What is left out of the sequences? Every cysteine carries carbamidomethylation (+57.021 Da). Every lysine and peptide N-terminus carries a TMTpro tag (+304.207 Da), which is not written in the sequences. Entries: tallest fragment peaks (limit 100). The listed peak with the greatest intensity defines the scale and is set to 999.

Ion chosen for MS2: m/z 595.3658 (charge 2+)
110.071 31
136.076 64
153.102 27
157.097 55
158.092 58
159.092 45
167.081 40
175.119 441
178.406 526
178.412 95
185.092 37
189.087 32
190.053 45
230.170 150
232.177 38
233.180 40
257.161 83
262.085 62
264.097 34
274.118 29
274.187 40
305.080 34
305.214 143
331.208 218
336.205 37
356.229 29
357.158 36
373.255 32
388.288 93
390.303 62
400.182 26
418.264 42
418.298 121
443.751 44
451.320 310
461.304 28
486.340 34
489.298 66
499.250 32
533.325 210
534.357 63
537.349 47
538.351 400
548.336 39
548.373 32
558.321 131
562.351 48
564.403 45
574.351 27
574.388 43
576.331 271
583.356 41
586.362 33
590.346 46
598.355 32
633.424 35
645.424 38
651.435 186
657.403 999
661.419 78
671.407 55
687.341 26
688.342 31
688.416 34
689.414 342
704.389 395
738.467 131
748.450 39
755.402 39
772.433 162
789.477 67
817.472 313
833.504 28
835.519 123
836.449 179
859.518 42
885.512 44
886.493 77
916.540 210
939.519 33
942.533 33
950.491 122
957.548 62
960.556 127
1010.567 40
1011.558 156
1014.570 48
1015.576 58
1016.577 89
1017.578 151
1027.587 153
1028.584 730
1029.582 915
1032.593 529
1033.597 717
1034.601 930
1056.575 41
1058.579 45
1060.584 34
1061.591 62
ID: IDGNLVVR
How sure: 99%
Mods: only the fixed ones
Formula: C46[13C]7H93N13[15N]2O15
Precursor mass error: +1.6 ppm
Share of listed intensity explained: 27%
Backbone bonds with an ion: 7 of 7
Source protein: NADH-cytochrome b5 reductase 3 (CYB5R3, P00387)
Explained peaks:
* 158.092 = y1-NH3
* 175.119 = y1
* 257.161 = y2-NH3
* 274.187 = y2
* 305.214 = tag ion
* 356.229 = y3-NH3
* 373.255 = y3
* 390.303 = a1
* 400.182 = internal DGNL
* 418.298 = b1
* 486.340 = y4
* 533.325 = b2
* 562.351 = a3
* 583.356 = y5-NH3
* 586.362 = precursor-H2O++
* 590.346 = b3
* 657.403 = y6
* 704.389 = b4
* 755.402 = y7-NH3
* 772.433 = y7
* 789.477 = a5
* 817.472 = b5
* 916.540 = b6

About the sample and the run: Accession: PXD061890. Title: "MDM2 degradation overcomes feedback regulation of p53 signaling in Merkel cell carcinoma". Sample: Homo sapiens. Proteins were digested with trypsin. The instrument was Orbitrap Fusion Lumos, and the fragmentation method was HCD.